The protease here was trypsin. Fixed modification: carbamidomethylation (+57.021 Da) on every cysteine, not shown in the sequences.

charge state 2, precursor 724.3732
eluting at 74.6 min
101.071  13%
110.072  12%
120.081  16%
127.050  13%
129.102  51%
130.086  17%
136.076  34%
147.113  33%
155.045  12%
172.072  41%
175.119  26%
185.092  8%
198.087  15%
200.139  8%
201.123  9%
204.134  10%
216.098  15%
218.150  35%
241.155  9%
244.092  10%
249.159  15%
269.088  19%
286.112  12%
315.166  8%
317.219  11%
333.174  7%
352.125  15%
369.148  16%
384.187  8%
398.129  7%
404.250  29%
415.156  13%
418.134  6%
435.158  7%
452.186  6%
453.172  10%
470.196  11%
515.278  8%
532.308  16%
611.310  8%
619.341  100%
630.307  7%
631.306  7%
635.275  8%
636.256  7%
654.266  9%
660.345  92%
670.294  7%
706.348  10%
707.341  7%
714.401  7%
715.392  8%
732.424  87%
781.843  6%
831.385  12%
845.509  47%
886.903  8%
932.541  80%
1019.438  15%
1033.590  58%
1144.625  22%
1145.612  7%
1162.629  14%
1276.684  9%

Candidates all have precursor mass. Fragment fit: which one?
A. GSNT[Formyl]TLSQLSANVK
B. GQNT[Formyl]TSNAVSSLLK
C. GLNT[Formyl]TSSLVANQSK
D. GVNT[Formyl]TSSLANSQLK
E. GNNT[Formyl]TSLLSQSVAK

Option E, GNNT[Formyl]TSLLSQSVAK. b and y ions that find a matching peak: 1 for A, 1 for B, 1 for C, 1 for D and 15 for E.

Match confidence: 0.90
Annotated peaks:
imm. Q	101.071
y(1)-H2O+	129.102
y(1)-NH3+	130.086
y(1)+	147.113
b(2)-NH3+	155.045
b(2)+	172.072
int SQ-H2O	198.087
y(2)-H2O+	200.139
y(2)-NH3+	201.123
int SQ	216.098
y(2)+	218.150
int NT[Formyl]	244.092
b(3)-NH3+	269.088
b(3)+	286.112
int QSV	315.166
y(3)+	317.219
b(4)-NH3+	398.129
y(4)+	404.250
b(4)+	415.156
y(5)-NH3+	515.278
y(5)+	532.308
y(6)+	619.341
y(7)-NH3+	715.392
y(7)+	732.424
y(8)+	845.509
y(9)+	932.541
y(10)+	1033.590
y(11)-H2O+	1144.625
y(11)-NH3+	1145.612
y(11)+	1162.629
y(12)+	1276.684